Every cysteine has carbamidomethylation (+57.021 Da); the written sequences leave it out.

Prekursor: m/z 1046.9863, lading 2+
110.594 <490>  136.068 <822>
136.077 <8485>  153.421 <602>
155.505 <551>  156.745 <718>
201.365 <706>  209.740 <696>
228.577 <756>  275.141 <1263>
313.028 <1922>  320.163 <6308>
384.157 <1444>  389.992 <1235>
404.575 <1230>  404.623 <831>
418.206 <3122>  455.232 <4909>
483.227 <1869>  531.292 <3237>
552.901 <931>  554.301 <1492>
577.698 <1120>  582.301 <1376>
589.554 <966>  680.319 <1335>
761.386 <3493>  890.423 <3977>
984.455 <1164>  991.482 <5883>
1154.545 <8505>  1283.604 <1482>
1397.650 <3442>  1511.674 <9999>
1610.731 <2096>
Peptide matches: {"VGYYVNNEYTETELREN": "near certain"}
Modifications: none
Molecular formula: C91H133N23O34
Calculated monoisotopic mass: 2091.9385 Da
Precursor neutral mass: 2091.958 Da
Stretches of unproven order: V1-Y3, T12-E13, R15-N17
Ions assigned:
110.594 <490>[?]  136.068 <822>[?]
136.077 <8485>[imm. Y]  153.421 <602>[?]
155.505 <551>[?]  156.745 <718>[?]
201.365 <706>[?]  209.740 <696>[?]
228.577 <756>[?]  275.141 <1263>[?]
313.028 <1922>[?]  320.163 <6308>[b3]
384.157 <1444>[int(GYY)]  389.992 <1235>[?]
404.575 <1230>[?]  404.623 <831>[?]
418.206 <3122>[y3]  455.232 <4909>[a4]
483.227 <1869>[b4]  531.292 <3237>[y4]
552.901 <931>[?]  554.301 <1492>[a5]
577.698 <1120>[?]  582.301 <1376>[b5]
589.554 <966>[?]  680.319 <1335>[?]
761.386 <3493>[y6]  890.423 <3977>[y7]
984.455 <1164>[?]  991.482 <5883>[y8]
1154.545 <8505>[y9]  1283.604 <1482>[y10]
1397.650 <3442>[y11]  1511.674 <9999>[y12]
1610.731 <2096>[y13]

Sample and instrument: Derived from Homo sapiens. Fragmentation was carried out by HCD.